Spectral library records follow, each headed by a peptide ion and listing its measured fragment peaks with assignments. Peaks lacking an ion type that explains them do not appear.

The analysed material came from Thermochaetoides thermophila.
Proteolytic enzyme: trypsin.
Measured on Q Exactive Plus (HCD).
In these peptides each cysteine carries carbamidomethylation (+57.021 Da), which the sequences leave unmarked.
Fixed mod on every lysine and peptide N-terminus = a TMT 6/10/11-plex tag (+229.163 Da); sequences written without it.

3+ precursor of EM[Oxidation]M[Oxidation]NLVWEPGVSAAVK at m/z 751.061
(159.091,22) (Imm-W) | (230.170,59) (tag ion) | (242.149,15) (int AAV) | (376.275,100) (y1+) | (475.343,28) (y2+) | (479.300,16) (y8++) | (546.381,30) (y3+) | (617.418,18) (y4+) | (704.450,46) (y5+) | (767.325,19) (b4+)
(880.409,22) (b5+) | (915.479,18) (b6-CH4SO+) | (957.593,53) (y8+) | (979.478,38) (b6+)
Probability: 0.90

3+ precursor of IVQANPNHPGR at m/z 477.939
(110.071,30) (Imm-H) | (175.119,16) (y1+) | (212.103,11) (int NP) | (230.170,12) (tag ion) | (233.629,12) (y4++) | (312.166,10) (y3-NH3+) | (315.259,11) (a1+) | (329.192,87) (y3+) | (330.663,15) (y6-NH3++) | (339.177,32) (y6++)
(343.253,37) (b1+) | (349.161,10) (int PNH) | (442.322,76) (b2+) | (466.251,55) (y4+) | (472.262,14) (parent-NH3+++) | (542.385,7) (a3+) | (563.268,9) (y5-NH3+) | (570.380,89) (b3+) | (580.294,28) (y5+) | (613.423,9) (a4+)
(641.418,67) (b4+) | (660.321,17) (y6-NH3+) | (677.347,100) (y6+) | (727.466,12) (a5+) | (738.435,6) (b5-NH3+) | (755.461,59) (b5+) | (791.390,10) (y7+) | (862.426,6) (y8+) | (966.557,11) (b7+)
Probability: 0.99

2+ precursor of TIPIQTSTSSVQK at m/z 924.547
(230.170,33) (tag ion) | (303.222,9) (a1+) | (331.217,58) (b1+) | (339.203,5) (int PIQ) | (376.275,21) (y1+) | (416.306,26) (a2+) | (426.291,10) (b2-H2O+) | (444.301,87) (b2+) | (504.333,21) (y2+) | (603.402,9) (y3+)
(654.438,10) (b4+) | (690.433,10) (y4+) | (759.442,5) (y12++) | (777.466,14) (y5+) | (782.496,13) (b5+) | (878.514,11) (y6+) | (883.543,7) (b6+) | (915.540,15) (parent-H2O++) | (965.544,19) (y7+) | (1066.591,23) (y8+)
(1194.650,17) (y9+) | (1307.731,6) (y10+) | (1386.767,5) (y11-H2O+) | (1404.786,100) (y11+) | (1517.866,10) (y12+)
Probability: 0.99

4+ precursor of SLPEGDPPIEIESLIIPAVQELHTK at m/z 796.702
(169.097,4) (int PA) | (243.133,4) (int IE) | (308.196,6) (int PPI) | (312.154,6) (int IES-H2O) | (314.206,7) (int SLI) | (330.165,6) (int IES) | (340.185,5) (int LPE) | (376.274,8) (y1+) | (430.285,12) (b2+) | (437.238,22) (int PPIE)
(443.249,5) (int IESL) | (477.322,11) (y2+) | (614.381,18) (y3+) | (617.360,6) (y9-H2O++) | (626.365,59) (y9++) | (638.348,4) (int PAVQEL) | (656.381,5) (b4+) | (679.365,5) (int PPIEIE) | (682.907,20) (y10++) | (713.402,4) (b5+)
(727.466,9) (y4+) | (739.450,10) (y11++) | (786.126,4) (y19+++) | (810.418,12) (b6-H2O+) | (828.428,100) (b6+) | (839.506,4) (y13++) | (856.507,7) (y5+) | (925.482,9) (b7+) | (984.565,8) (y6+) | (1135.617,8) (b9+)
(1251.723,38) (y9+) | (1264.659,11) (b10+) | (1364.806,4) (y10+)
Probability: 0.99

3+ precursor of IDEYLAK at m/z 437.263
(136.075,46) (Imm-Y) | (230.170,13) (tag ion) | (315.258,3) (a1+) | (343.253,5) (b1+) | (376.275,39) (y1+) | (447.312,100) (y2+) | (458.280,32) (b2+) | (559.328,22) (a3+) | (560.395,17) (y3+) | (587.322,86) (b3+)
(722.391,24) (a4+) | (750.386,46) (b4+) | (863.470,4) (b5+)
Probability: 0.99